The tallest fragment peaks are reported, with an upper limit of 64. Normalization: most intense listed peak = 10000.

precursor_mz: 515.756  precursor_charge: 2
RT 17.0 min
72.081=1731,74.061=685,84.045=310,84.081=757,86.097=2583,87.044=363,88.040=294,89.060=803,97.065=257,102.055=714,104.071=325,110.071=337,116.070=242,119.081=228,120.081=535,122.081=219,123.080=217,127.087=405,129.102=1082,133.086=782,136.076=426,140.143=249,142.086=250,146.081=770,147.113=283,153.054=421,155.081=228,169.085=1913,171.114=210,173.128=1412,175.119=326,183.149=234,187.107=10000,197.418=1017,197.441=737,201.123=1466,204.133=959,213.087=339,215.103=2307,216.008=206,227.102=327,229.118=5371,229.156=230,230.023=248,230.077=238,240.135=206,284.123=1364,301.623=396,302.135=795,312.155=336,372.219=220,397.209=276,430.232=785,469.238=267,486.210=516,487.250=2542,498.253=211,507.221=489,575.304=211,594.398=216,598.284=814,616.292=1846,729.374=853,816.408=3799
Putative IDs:
#1 DVSIEGPEGK 50%
#2 DVSLEGPEGK 50%
Mass alone cannot separate the I and L versions.
Precursor neutral mass: 1029.497 Da
Fragment annotation (top candidate): 72.081 is imm V | 84.045 is imm E-H2O | 84.081 is imm K-NH3 | 86.097 is imm L/I | 88.040 is a1 | 102.055 is imm E | 127.087 is internal-GP-CO | 129.102 is y1-H2O | 147.113 is y1 | 155.081 is internal-GP | 173.128 is internal-SI-CO | 187.107 is a2 | 201.123 is internal-SI | 204.133 is y2 | 215.103 is b2 | 227.102 is internal-PE | 284.123 is b3-H2O | 302.135 is b3 | 397.209 is b4-H2O | 430.232 is y4 | 469.238 is y5-H2O | 487.250 is y5 | 598.284 is y6-H2O | 616.292 is y6 | 729.374 is y7 | 816.408 is y8

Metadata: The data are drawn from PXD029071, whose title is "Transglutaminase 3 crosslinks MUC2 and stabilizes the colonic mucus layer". The sample comes from Mus musculus. The study asks whether transglutaminase 3 (TGM3) cross-links the MUC2 mucin and stabilizes the colonic mucus layer. Colonic mucus from wild-type and Tgm3 knockout mice was separated by composite agarose-PAGE, and MUC2 bands were excised and analysed by LC-MS/MS to characterise the mucin. Colonic mucus scraped, reduced, separated by composite agarose-PAGE, Alcian Blue stained; MUC2 bands excised, reduced/alkylated, in-gel digested with trypsin then AspN, C18 stage-tip desalted; LC-MS/MS on Q Exactive HF. The sample: strain: C57BL/6N; material: colonic mucus, MUC2 gel band; genotype: wild type. Proteins were subjected to digestion with trypsin. For these measurements the instrument was Q Exactive HF and fragmentation was done by HCD.